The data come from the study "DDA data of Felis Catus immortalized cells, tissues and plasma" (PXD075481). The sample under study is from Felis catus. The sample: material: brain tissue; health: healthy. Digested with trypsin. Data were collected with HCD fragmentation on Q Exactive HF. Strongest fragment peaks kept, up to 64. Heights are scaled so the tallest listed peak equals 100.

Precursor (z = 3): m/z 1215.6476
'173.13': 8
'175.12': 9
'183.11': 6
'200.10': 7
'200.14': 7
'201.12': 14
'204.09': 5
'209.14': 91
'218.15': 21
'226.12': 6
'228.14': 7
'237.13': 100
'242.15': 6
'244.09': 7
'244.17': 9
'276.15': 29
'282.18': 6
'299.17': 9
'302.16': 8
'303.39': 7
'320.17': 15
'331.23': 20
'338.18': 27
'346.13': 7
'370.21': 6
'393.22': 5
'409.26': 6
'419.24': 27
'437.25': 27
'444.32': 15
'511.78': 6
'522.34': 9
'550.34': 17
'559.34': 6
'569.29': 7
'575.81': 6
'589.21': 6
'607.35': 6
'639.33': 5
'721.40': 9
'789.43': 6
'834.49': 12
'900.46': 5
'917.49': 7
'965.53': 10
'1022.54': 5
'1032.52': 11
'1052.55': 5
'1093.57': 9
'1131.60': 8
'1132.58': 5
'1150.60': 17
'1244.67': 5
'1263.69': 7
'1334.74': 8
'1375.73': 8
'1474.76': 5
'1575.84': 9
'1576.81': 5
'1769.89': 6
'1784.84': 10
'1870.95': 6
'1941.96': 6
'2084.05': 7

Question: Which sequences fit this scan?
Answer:
1. HVTVIGGGLMGAGIAQVAAATGHTVMLVDQTEDILAK 99%

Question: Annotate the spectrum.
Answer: 218.15 -> y2 | 331.23 -> y3 | 444.32 -> y4 | 559.34 -> y5 | 789.43 -> y7 | 917.49 -> y8 | 1032.52 -> y9 | 1131.60 -> y10 | 1244.67 -> y11 | 1375.73 -> y12 | 1474.76 -> y13 | 1575.84 -> y14 | 1769.89 -> y16 | 1870.95 -> y17 | 1941.96 -> y18 | 2084.05 -> y20 | 237.13 -> b2 | 338.18 -> b3 | 437.25 -> b4 | 550.34 -> b5 | 607.35 -> b6 | 721.40 -> b8 | 834.49 -> b9 | 965.53 -> b10 | 1022.54 -> b11 | 511.78 -> b11^2+ | 1093.57 -> b12 | 1150.60 -> b13 | 575.81 -> b13^2+ | 1263.69 -> b14 | 1334.74 -> b15 | 200.14 -> y2-18 | 201.12 -> y2-17 | 900.46 -> y8-17 | 320.17 -> b3-18 | 419.24 -> b4-18 | 1132.58 -> b13-18 | 209.14 -> a2 | 409.26 -> a4 | 522.34 -> a5 | 200.10 -> int AQ | 228.14 -> int QV | 242.15 -> int AGI | 244.09 -> int DQ | 299.17 -> int AQV | 346.13 -> int TED | 370.21 -> int GIAQ

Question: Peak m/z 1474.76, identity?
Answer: m/z 1474.76 represents y13, namely the last 13 residues (VMLVDQTEDILAK), charge 1+.

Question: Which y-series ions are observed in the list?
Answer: y2, y3, y4, y5, y7, y8, y9, y10, y11, y12, y13, y14, y16, y17, y18 and y20.

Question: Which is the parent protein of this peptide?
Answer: 3-hydroxyacyl-CoA dehydrogenase (HADH, A0ABI7YC58), residues 29 to 65.

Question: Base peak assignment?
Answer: m/z: 237.13 | Ion: b2 | Description: the first 2 residues (HV), charge 1+